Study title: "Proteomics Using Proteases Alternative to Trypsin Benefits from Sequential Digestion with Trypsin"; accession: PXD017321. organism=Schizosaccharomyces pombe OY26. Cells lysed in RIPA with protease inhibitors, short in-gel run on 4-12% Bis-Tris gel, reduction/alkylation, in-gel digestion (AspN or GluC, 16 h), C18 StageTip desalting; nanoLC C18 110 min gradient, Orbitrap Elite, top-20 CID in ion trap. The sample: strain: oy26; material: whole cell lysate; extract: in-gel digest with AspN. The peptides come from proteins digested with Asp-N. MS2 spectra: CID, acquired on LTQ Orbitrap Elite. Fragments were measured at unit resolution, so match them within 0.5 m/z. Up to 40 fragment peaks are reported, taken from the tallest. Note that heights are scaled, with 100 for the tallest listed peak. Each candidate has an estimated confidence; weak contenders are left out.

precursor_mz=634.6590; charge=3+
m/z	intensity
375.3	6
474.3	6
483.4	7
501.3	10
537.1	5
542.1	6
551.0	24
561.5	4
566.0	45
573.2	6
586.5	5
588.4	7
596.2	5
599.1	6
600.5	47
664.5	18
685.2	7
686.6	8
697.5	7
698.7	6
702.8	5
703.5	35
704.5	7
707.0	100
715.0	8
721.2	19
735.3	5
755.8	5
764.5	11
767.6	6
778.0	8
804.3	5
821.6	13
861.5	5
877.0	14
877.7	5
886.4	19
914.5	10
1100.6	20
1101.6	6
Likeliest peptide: (ac)-SSSAVSPKQWVAGLNSEL
P(correct): 99%
Formula: C83H132N22O29; Calculated monoisotopic mass: 1900.9531 Da; Mass error: +1.1 ppm; Share of listed intensity explained: 51%; Bond coverage: 11 of 17; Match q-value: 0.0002; Residues whose order the peaks leave open: S1-A4, P7-Q9, A12-G13
Interpreted peaks:
375.3 → b4
474.3 → b5
551.0 → b10++
561.5 → b6
600.5 → b11++
664.5 → b13++
703.5 → y7
704.5 → y7 iso1
715.0 → y13++
721.2 → b14++
764.5 → y14++
778.0 → b15++
821.6 → b16++
877.0 → b17-H2O++
886.4 → b17++
914.5 → b9
1100.6 → b10
1101.6 → b10 iso1